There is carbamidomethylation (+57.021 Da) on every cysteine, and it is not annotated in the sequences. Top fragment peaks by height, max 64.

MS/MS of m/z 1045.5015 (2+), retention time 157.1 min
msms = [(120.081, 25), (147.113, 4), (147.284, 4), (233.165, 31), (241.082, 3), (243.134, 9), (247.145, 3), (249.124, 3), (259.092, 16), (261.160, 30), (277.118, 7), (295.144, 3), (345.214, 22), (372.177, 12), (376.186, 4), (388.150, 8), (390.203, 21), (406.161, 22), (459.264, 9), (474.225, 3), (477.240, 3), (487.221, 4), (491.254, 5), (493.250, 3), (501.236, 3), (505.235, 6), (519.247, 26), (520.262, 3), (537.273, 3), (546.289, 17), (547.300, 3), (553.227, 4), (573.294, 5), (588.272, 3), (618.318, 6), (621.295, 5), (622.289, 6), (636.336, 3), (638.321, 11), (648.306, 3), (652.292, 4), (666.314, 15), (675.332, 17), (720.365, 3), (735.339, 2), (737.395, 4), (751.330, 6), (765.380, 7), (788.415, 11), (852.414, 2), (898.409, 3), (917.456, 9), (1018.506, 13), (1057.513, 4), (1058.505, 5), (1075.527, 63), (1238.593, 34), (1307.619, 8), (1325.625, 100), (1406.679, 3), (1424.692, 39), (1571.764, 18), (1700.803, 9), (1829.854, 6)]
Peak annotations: 1325.625: y12, 1075.527: y10, 1424.692: y13, 1238.593: y11, 233.165: a2, 261.160: b2, 519.247: b4, 120.081: immonium F, 345.214: y3, 406.161: internal EEF, 390.203: b3, 1571.764: y14, 675.332: y6, 546.289: y5, 259.092: internal EE, 666.314: b5, 1018.506: y9, 372.177: internal LEE, 788.415: y7, 638.321: a5, 917.456: y8, 1700.803: y15, 243.134: internal LE, 1307.619: y12-H2O, 388.150: internal EEF-H2O, 277.118: internal EF, 765.380: b6, 1829.854: y16, 491.254: a4, 1058.505: y10-NH3, 1057.513: y10-H2O, 376.186: internal EFV, 147.113: y1, 247.145: internal FV, 1406.679: y13-H2O, 501.236: b4-H2O, 249.124: internal EF-CO, 241.082: internal EE-H2O, 648.306: b5-H2O, 852.414: b7
Proposed sequence: FLEEFVSYGTEIESNPTK
Match confidence: 0.99
Elemental formula: C95H140N20O33; Calculated mass: 2088.9892 Da; Matched intensity: 87%; Bonds covered: 14 of 17; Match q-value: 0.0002; Protein match: HEAT repeat-containing protein 1 (HEATR1, A0A8V0Y8Z0); Protein positions: 476-493; Precursor neutral mass: 2088.988 Da

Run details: Sample details: organism: Gallus gallus; fraction: high-pH fraction 7. Enzyme: trypsin. Acquisition details: instrument Q Exactive, fragmentation HCD.